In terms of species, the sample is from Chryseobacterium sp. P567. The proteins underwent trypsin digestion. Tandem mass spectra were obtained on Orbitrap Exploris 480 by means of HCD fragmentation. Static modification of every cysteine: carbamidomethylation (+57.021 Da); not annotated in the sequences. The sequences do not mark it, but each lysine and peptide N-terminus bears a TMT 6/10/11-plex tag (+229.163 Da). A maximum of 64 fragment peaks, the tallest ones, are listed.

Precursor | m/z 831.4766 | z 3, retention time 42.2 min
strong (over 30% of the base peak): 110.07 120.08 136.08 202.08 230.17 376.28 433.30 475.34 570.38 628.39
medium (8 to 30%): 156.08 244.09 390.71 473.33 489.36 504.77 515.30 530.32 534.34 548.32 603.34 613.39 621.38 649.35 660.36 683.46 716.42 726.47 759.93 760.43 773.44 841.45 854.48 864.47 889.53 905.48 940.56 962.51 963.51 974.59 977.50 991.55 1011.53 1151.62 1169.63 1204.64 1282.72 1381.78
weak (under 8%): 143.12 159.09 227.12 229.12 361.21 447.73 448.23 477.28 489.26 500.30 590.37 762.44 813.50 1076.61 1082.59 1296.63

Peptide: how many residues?
18 amino acid residues.

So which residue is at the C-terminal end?
K, lysine.

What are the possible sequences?
GLDIPEVESIVHYQLPPK - 99%

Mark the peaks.
H immonium (110.07), Y immonium (136.08), intact tag (230.17), y1 (376.28), y2 (473.33), b3 (515.30), y3 (570.38), b4 (628.39), y4 (683.46), b12²⁺ (759.93), b12²⁺ 13C (760.43), b13²⁺ (841.45), b6 (854.48), b14²⁺ (905.48), y6 (974.59), b8 (1082.59), b9-H2O (1151.62), b9 (1169.63), b11 (1381.78)

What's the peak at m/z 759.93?
Assignment for m/z 759.93: b12²⁺, i.e. the first 12 residues (GLDIPEVESIVH), charge 2+.